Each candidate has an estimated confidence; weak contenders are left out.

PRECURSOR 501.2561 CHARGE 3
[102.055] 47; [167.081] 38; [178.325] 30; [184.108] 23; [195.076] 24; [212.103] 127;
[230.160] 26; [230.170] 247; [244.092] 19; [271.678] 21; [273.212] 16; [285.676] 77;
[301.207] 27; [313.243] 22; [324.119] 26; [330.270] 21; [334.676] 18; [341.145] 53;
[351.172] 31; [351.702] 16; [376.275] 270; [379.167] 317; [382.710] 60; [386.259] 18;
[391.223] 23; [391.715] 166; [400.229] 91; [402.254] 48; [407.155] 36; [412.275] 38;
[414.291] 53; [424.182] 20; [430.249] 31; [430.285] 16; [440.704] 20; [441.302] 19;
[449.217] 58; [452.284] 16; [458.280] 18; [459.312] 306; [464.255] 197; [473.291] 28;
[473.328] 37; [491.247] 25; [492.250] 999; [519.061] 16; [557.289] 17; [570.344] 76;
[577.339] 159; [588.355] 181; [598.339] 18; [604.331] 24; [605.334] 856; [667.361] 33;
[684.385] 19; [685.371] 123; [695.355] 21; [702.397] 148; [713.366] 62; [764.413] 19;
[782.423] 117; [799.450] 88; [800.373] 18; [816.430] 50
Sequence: [TMT6plex]-C[Methylthio]IIPNET[Phospho]K[TMT6plex]
Confidence: 0.50
Alternative assignments: [TMT6plex]-C[Methylthio]LIPNET[Phospho]K[TMT6plex] (0.50)
The I/L forms fit the peaks equally well.
Observed mass: 1500.746 Da
Fragment ions (best match):
102.06: immonium E
184.11: int(PN-CO)
212.10: int(PN)
230.16: y2-H3PO4 2+
230.17: intact tag
244.09: int(NE)
341.15: int(PNE)
351.17: a1
351.70: y4-H3PO4 2+
376.28: y1
379.17: b1
400.23: y5-H3PO4 2+
440.70: y5-NH3 2+
449.22: y5 2+
459.31: y2-H3PO4
464.26: a2
492.25: b2
557.29: y2
577.34: a3
588.36: y3-H3PO4
605.33: b3
799.45: y5-H3PO4
800.37: y4
816.43: b5

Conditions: Source organism: Mus musculus. Sample conditions: strain: C57BL/6J; material: quadriceps muscle; extract: TiO2 phosphopeptide enrichment (acetyl-lysine flow-through); sex: female; mixed groups: young, aged, aged + Corylin, pooled reference. enzyme=trypsin. These spectra were measured on Orbitrap Fusion Lumos.